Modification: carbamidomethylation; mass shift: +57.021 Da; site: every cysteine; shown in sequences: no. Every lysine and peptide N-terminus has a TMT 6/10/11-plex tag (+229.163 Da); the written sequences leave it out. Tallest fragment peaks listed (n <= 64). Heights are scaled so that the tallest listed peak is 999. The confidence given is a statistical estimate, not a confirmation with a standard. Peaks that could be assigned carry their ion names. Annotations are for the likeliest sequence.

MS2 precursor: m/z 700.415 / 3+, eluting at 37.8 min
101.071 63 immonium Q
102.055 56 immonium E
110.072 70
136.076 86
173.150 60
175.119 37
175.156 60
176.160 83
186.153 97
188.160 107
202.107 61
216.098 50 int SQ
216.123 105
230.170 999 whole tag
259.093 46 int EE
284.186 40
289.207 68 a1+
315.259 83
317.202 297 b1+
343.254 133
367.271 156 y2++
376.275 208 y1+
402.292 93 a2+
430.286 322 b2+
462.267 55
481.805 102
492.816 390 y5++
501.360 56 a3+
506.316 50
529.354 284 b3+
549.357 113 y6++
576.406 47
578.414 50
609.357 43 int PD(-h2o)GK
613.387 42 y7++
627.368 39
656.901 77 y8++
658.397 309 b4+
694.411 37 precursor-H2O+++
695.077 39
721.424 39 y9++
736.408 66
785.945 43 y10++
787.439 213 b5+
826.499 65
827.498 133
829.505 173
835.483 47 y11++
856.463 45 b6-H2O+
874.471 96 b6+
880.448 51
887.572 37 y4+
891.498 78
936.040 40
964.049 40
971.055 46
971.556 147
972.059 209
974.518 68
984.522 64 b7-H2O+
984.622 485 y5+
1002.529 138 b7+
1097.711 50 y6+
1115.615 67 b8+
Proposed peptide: SLVEESQLPD(-h2o)GKK
Conf.: 85%
Also possible: another sequence or form (confidence 15%)
Formula: C85[13C]12H162N19[15N]3O28; Cleavages seen: 11 of 12; Taxon: Mus musculus; Observed mass: 2098.223 Da; Residues whose order the peaks leave open: D10-G11

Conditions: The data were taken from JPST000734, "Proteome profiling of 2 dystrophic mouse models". The sample was taken from Mus musculus. Digestion: trypsin. Tandem mass spectra were obtained on Q Exactive by means of HCD fragmentation.